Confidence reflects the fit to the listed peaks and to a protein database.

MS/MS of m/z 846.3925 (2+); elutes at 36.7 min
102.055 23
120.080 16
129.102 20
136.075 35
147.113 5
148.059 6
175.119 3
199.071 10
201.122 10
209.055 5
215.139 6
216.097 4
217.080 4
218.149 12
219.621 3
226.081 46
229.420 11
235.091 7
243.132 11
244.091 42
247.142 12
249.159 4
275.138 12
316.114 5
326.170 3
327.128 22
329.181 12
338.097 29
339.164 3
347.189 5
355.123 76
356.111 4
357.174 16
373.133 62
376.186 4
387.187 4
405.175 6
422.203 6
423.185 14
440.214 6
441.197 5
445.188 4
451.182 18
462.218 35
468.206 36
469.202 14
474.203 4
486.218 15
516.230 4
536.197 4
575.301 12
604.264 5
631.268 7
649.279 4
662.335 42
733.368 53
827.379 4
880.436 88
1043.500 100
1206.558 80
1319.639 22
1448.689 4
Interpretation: ENELYYFASIDEAK 99%
PTMs: none | Elemental formula: C77H110N16O27 | Monoisotopic mass: 1690.7726 Da | Mass error: -1.3 ppm | Backbone bonds with an ion: 12 of 13 | From protein: 3-hydroxyacyl-[acyl-carrier-protein] dehydratase FabZ (fabZ, Q9KPW3) | Protein's organism: Vibrio cholerae
Fragment assignments: {"102.06": "a1+", "120.08": "immonium F", "129.10": "y1-H2O+", "136.08": "immonium Y", "147.11": "y1+", "201.12": "y2-NH3+", "215.14": "internal EL-CO", "216.10": "a2+", "218.15": "y2+", "226.08": "b2-H2O+", "243.13": "internal EL", "244.09": "b2+", "316.11": "internal DEA", "329.18": "y3-H2O+", "339.16": "internal NEL-H2O", "347.19": "y3+", "355.12": "b3-H2O+", "356.11": "b3-NH3+", "357.17": "internal NEL", "373.13": "b3+", "387.19": "internal ASID", "440.21": "internal LYY", "445.19": "y4-NH3+", "462.22": "y4+", "468.21": "b4-H2O+", "474.20": "internal YYF", "486.22": "b4+", "575.30": "y5+", "631.27": "b5-H2O+", "649.28": "b5+", "662.34": "y6+", "733.37": "y7+", "880.44": "y8+", "1043.50": "y9+", "1206.56": "y10+", "1319.64": "y11+", "1448.69": "y12+"}

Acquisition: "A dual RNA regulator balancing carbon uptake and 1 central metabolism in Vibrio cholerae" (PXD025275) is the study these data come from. The material is from Vibrio cholerae O1 biovar El Tor str. N16961. Anti-FLAG co-immunoprecipitation from mid-log LB cultures; SP3 cleanup, reduction, alkylation, trypsin digestion; nanoLC on Acclaim PepMap C18 (50 cm) coupled to Q Exactive Plus; Proteome Discoverer SequestHT search. Experimental condition: material: cell lysate immunoprecipitate; genotype: wild type with empty vector control; treatment: anti-FLAG pull-down; medium: LB; time: mid-log phase. The enzyme used for digestion was trypsin. The spectra come from Q Exactive Plus, and fragmentation was by HCD.